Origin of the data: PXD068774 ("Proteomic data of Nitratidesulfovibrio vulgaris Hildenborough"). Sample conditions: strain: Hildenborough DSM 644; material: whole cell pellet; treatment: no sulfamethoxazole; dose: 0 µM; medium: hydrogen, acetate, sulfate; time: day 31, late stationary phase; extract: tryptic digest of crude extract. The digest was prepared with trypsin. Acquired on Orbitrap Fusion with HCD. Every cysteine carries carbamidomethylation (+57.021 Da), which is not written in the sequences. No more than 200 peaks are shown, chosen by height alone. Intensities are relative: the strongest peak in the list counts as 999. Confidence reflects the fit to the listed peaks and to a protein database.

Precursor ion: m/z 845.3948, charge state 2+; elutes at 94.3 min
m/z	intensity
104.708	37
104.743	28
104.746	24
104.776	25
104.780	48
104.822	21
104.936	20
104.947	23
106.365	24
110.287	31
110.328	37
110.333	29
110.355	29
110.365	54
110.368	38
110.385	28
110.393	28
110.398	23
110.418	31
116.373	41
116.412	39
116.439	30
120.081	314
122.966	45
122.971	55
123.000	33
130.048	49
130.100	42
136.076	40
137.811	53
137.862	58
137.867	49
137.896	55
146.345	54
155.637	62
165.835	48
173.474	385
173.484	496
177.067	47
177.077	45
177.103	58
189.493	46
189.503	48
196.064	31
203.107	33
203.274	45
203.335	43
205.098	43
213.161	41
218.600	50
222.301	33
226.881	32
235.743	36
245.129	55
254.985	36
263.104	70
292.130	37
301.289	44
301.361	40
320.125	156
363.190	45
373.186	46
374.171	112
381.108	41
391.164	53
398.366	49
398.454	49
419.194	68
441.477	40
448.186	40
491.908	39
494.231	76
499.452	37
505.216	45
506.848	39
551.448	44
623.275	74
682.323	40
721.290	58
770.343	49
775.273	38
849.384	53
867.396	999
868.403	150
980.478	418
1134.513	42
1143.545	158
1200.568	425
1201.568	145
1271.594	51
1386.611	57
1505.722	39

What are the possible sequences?
VGFDAGYLPFEMTDK
Posterior probability: 99%

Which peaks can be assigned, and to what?
120.081: Imm-F
136.076: Imm-Y
177.103: int. GF-CO
205.098: int. GF
245.129: int. PF
263.104: int. FD
292.130: int. AGY
320.125: int. GFD
363.190: y3
374.171: int. PFE
391.164: int. GFDA
419.194: b4
494.231: y4
505.216: int. PFEM
623.275: y5
721.290: int. PFEMTD
770.343: y6
849.384: y7-H2O
867.396: y7
868.403: y7 iso1
980.478: y8
1143.545: y9
1200.568: y10
1201.568: y10 iso1
1271.594: y11

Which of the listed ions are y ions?
y3, y4, y5, y6, y7, y8, y9, y10 and y11.

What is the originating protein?
Amino acid ABC transporter, periplasmic amino acid-binding protein (DVU_0966, Q72DG3), residues 44 to 58.

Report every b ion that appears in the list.
b4.

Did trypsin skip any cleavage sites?
No missed cleavages.